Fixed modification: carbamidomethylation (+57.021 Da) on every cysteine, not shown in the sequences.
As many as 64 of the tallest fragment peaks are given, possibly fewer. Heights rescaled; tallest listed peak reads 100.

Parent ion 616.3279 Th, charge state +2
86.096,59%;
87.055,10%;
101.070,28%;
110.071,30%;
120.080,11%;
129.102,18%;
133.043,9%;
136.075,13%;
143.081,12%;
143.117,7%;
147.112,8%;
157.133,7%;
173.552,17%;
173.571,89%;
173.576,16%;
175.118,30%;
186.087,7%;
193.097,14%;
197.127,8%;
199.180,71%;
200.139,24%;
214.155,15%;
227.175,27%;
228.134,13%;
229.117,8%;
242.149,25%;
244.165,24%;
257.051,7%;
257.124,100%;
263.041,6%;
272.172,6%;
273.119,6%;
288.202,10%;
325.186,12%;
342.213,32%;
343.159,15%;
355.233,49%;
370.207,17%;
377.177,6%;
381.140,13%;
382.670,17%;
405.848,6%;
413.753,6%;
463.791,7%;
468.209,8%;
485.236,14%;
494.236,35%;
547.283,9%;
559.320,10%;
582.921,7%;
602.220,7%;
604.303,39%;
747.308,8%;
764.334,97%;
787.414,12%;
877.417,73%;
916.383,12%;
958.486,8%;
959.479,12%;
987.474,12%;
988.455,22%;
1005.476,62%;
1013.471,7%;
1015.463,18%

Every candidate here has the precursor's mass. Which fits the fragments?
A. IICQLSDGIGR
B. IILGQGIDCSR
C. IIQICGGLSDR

C, i.e. IIQICGGLSDR. Matching b and y ions: 4 for A, 3 for B and 10 for C.

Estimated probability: 99%
Ions assigned: [(175.118, "y1"), (377.177, "y3"), (547.283, "y5"), (604.303, "y6"), (764.334, "y7"), (382.670, "y7²⁺"), (877.417, "y8"), (1005.476, "y9"), (227.175, "b2"), (355.233, "b3"), (273.119, "y2-NH3"), (747.308, "y7-NH3"), (987.474, "y9-H2O"), (988.455, "y9-NH3"), (494.236, "y9-H2O²⁺"), (199.180, "a2"), (214.155, "internal IQ-CO"), (228.134, "internal GGL"), (242.149, "internal IQ"), (86.096, "Imm-L/I"), (101.070, "Imm-Q"), (133.043, "Imm-C(cam)")]